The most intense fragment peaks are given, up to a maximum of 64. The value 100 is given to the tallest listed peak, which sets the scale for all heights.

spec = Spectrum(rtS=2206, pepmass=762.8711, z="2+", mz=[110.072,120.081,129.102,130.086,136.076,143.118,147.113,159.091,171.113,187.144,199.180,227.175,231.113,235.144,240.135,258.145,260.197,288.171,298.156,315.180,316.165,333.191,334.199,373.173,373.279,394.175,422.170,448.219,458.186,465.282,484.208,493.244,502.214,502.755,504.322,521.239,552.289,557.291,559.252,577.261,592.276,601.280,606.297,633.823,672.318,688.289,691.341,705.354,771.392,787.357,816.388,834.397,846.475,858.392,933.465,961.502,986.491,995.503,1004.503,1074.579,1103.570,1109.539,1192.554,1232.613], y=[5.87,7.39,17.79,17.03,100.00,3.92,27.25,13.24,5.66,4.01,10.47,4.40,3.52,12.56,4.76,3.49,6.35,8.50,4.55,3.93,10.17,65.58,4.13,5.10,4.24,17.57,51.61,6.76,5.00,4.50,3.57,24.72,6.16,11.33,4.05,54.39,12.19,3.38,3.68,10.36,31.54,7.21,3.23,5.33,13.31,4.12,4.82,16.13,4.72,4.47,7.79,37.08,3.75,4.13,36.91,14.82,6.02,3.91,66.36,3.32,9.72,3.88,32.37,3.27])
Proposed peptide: (pyro)-QFYVAVEKEDWK
Certainty: near certain, 99%
Could also be: none
Monoisotopic mass: 1523.7296 Da; Mass error: -1.3 ppm; Share of listed intensity explained: 82%; Cleavages seen: 10 of 11; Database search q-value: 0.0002; Source protein: RNA helicase (BN1205_001330, A0A0F7VFL4); Protein positions: 254-265; Protein's organism: Toxoplasma gondii; Observed mass: 1523.728 Da; Residues the ladder does not order: Q1-F2
Explained peaks:
147.113,y1
333.191,y2
448.219,y3
577.261,y4
705.354,y5
834.397,y6
933.465,y7
1004.503,y8
502.755,y8(2+)
1103.570,y9
552.289,y9(2+)
633.823,y10(2+)
422.170,b3
521.239,b4
592.276,b5
691.341,b6
1192.554,b10
129.102,y1-H2O
130.086,y1-NH3
315.180,y2-H2O
316.165,y2-NH3
559.252,y4-H2O
816.388,y6-H2O
986.491,y8-H2O
231.113,a2
394.175,a3
493.244,a4
143.118,int VA-CO
171.113,int VA
240.135,int EK-H2O
258.145,int EK
373.173,int KED
502.214,int EKED
120.081,Imm-F
136.076,Imm-Y
159.091,Imm-W

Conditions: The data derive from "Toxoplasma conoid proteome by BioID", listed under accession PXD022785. The specimen is from Toxoplasma gondii RH. The sample: strain: RH Δku80 TATi; material: tachyzoites; treatment: biotin; dose: 150 µM; time: 24 h; medium: ED1 medium in human foreskin fibroblasts; extract: streptavidin pulldown. The protein sample was treated with trypsin for digestion. The measurements were made on Q Exactive.